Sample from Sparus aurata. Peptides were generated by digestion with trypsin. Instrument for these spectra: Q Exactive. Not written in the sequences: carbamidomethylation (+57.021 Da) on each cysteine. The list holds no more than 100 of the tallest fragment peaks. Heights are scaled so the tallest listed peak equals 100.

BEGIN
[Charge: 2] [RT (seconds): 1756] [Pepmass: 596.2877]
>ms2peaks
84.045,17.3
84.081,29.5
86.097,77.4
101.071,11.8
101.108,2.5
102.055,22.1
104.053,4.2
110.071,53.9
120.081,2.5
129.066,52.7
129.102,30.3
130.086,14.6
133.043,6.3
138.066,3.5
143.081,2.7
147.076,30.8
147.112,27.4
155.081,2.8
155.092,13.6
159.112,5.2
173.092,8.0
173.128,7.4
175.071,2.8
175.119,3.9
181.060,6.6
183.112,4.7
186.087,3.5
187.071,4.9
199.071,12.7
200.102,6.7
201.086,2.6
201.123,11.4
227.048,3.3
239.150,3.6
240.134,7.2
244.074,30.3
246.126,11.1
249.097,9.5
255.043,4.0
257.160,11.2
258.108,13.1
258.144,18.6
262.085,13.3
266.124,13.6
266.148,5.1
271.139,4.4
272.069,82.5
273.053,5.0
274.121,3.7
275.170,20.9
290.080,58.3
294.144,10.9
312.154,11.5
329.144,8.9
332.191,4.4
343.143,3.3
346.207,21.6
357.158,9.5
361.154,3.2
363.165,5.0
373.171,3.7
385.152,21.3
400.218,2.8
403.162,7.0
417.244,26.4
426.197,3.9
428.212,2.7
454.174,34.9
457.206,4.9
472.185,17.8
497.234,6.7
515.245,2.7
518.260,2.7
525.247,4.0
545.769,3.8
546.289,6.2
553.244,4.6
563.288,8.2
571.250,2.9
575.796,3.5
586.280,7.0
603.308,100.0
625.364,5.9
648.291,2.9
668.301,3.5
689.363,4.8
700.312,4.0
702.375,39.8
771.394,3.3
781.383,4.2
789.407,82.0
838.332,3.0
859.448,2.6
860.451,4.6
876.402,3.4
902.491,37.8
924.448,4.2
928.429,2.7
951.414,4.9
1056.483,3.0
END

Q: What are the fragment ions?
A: y1 +K at 147.112, y2 +Q at 275.170, y3 +A at 346.207, y4 +A at 417.244, y5 +E at 546.289, y6 +G at 603.308, y7 +V at 702.375, y8 +S at 789.407, y9 +L at 902.491, b2 +EC at 290.080, b3 +L at 403.162, y1-H2O at 129.102, y1-NH3 at 130.086, y2-H2O at 257.160, y2-NH3 at 258.144, y4-NH3 at 400.218, y6-NH3 at 586.280, y8-H2O at 771.394, b2-H2O at 272.069, b3-H2O at 385.152, b4-H2O at 472.185, b5-H2O at 571.250, a1 at 102.055, a2 at 262.085, int. AA at 143.081, int. EA-CO at 173.092, int. LS-CO at 173.128, int. LS-H2O at 183.112, int. GE at 187.071, int. AQ at 200.102, int. EA at 201.086, int. LS at 201.123, int. CL-CO at 246.126, int. GEA at 258.108, int. AAQ at 271.139, int. CL at 274.121, int. GEAA at 329.144, int. CLS-H2O at 343.143, int. CLS at 361.154, int. SVGE at 373.171, imm(E-H2O) at 84.045, imm(K-NH3) at 84.081, imm(L/I) at 86.097, imm(Q) at 101.071, imm(K) at 101.108, imm(C(cam)) at 133.043

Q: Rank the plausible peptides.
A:
1. ECLSVGEAAQK | 0.99

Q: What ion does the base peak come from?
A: The ion observed at m/z 603.308 is y6. It represents the last 6 residues (GEAAQK), charge 1+.

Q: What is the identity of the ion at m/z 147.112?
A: The m/z 147.112 peak is y1, meaning the last residue (K), charge 1+.

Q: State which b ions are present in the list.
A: b2 and b3.

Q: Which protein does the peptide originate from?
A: Envoplakin a (evpla, A0A671YGU6), residues 1872 to 1882.